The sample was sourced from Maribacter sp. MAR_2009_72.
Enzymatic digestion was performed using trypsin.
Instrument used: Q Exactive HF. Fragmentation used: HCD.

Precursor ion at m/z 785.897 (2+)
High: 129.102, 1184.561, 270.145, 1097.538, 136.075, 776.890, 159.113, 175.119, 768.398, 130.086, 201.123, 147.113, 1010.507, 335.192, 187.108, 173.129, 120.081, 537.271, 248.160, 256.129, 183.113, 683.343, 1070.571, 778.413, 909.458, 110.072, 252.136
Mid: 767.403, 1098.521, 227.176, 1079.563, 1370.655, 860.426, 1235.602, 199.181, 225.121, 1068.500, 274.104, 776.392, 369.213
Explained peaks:
m/z 147.113: y1 +K
m/z 537.271: y5
m/z 778.413: y7 +QI
m/z 909.458: y8 +M
m/z 1010.507: y9 +T
m/z 1097.538: y10 +S
m/z 1184.561: y11 +S
m/z 1370.655: y13 +SV
m/z 201.123: b2 +IS
m/z 129.102: y1-H2O
m/z 130.086: y1-NH3
m/z 183.113: b2-H2O
m/z 270.145: b3-H2O
m/z 369.213: b4-H2O
m/z 173.129: a2
m/z 776.890: prec-H2O²⁺
m/z 159.113: int SV-CO
m/z 187.108: int SV
Proposed peptide: ISSVSSTMQITSAMK
Probability: 0.99
Other contenders: none found
Mods: none; Share of listed intensity explained: 59%; Backbone bonds with an ion: 8 of 14; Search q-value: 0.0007; Protein: ATP synthase gamma chain (atpG, A0A1H4L7V5); Position in protein: 11-25; Precursor neutral mass: 1569.779 Da; Residues the ladder does not order: I1-S2, S3-V4, Q9-I10, T11-M14